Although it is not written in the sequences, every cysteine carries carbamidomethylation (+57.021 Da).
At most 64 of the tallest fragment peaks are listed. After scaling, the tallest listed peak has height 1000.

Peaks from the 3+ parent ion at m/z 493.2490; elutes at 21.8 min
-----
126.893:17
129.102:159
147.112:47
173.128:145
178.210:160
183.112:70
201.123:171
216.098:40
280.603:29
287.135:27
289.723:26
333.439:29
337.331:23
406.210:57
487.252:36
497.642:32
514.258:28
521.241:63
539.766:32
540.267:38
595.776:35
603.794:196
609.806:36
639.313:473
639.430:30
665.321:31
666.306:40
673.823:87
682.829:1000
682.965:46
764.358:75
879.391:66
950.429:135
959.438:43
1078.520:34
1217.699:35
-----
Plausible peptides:
- ISAGAKADKDDCVK (almost certain, 99%)
Elemental formula: C60H104N18O23S | Calculated mass: 1476.7242 Da | Precursor error: +0.6 ppm | Share of listed intensity explained: 83% | Backbone bonds with an ion: 10 of 13 | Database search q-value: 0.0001 | Protein: Complement component C9 (C9, F7GRY2) | Residues: 396-409 | Organism: Macaca mulatta | Precursor neutral mass: 1476.725 Da | Residues whose order the peaks leave open: G4-A5, K9-D10, C12-V13
Marked peaks: [(682.829, "y13^2"), (639.313, "y12^2"), (603.794, "y11^2"), (201.123, "b2"), (129.102, "y1-18"), (173.128, "a2"), (950.429, "y8"), (673.823, "y13-18^2"), (764.358, "y6"), (183.112, "b2-18"), (879.391, "y7"), (521.241, "y4"), (406.210, "y3"), (147.112, "y1"), (216.098, "internal SAG"), (666.306, "b13^2"), (540.267, "y9^2 M+1"), (487.252, "prec-18^3"), (1078.520, "y9"), (539.766, "y9^2"), (287.135, "internal SAGA")]

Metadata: The sample was prepared from Macaca mulatta. The sample: material: depleted plasma; health: cortical injury of primary motor cortex; time: 14 days after injury (before second infusion). Proteins were subjected to digestion with trypsin. Data were collected with HCD fragmentation on Orbitrap Fusion Lumos.